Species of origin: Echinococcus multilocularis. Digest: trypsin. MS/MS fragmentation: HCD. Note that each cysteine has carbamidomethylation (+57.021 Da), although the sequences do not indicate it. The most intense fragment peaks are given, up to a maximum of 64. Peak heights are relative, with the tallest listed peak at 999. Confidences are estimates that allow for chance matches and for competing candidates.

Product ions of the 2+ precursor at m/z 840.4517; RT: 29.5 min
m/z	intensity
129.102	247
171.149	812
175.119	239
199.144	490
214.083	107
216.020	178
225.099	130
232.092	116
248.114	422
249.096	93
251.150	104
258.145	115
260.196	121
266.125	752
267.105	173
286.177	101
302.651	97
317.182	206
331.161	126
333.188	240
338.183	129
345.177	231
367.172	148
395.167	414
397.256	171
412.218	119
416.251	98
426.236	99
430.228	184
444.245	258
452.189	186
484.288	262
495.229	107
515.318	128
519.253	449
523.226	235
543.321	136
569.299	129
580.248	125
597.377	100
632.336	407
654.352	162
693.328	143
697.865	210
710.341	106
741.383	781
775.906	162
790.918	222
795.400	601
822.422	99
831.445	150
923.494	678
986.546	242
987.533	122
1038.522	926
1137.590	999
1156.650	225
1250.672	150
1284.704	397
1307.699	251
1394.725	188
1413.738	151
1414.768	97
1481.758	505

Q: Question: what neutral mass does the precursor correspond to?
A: A neutral mass of 1678.889 Da follows from (m/z − 1.00728) × 2.

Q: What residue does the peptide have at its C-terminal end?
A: R (arginine).

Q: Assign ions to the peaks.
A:
- 1137.590: y10
- 1038.522: y9
- 171.149: a2
- 741.383: y14^2
- 923.494: y8
- 795.400: y7
- 1481.758: y14
- 199.144: b2
- 519.253: y5
- 632.336: y6
- 1307.699: y12
- 333.188: y3
- 175.119: y1
- 345.177: int SSGI
- 790.918: y15^2
- 697.865: y13^2
- 1394.725: y13
- 430.228: b5
- 654.352: y12^2
- 831.445: precursor-H2O^2
- 1250.672: y11
- 569.299: y10^2
- 331.161: int VSSG
- 412.218: b5-H2O
- 232.092: int SSG
- 258.145: int SGI
- 214.083: int SSG-H2O
- 286.177: b3

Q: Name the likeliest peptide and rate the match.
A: VVSSGIVDKYIGESAR, probability 99%
Likely also present: GAHEGAGLGNAFLSHIK (2+, m/z 839.93): y2 260.196, b3 266.125, b4 395.167, y3 397.256, b5 452.189, y4 484.288, b6 523.226, b7 580.248, b8 693.328, y9 986.546, y11 1156.650, y13 1284.704